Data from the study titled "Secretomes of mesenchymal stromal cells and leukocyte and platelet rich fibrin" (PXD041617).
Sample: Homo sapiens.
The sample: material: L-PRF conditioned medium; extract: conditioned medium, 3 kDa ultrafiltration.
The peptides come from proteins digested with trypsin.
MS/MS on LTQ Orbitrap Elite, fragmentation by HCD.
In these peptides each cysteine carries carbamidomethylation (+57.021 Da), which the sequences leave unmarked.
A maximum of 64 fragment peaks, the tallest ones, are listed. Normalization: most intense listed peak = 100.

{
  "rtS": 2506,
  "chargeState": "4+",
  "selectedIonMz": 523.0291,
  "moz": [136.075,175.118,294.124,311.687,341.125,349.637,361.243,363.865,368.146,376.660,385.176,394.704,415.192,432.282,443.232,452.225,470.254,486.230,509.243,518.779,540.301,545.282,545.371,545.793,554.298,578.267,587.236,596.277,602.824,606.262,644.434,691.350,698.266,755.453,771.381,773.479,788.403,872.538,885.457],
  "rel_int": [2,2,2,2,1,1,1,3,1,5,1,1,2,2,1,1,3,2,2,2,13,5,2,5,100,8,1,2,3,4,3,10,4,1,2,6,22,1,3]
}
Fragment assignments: 175.12 y1; 452.23 y4; 509.24 y5; 578.27 y6; 691.35 y7; 788.40 y8; 394.70 y8++; 885.46 y9; 443.23 y9++; 415.19 b3; 486.23 b4; 470.25 b8++; 518.78 b9++; 554.30 b10++; 602.82 b11++; 771.38 y8-NH3; 136.08 Y immonium
Candidate peptides:
  REEAPSLRPAPPPIS(-h2o)GGGYR - 0.85
  something unlisted - 0.15
Modifications: dehydration on S15
Elemental formula: C92H145N29O27
Error: +0.4 ppm
Matched intensity: 72%
Bonds covered: 12 of 19
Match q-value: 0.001
Organism: Homo sapiens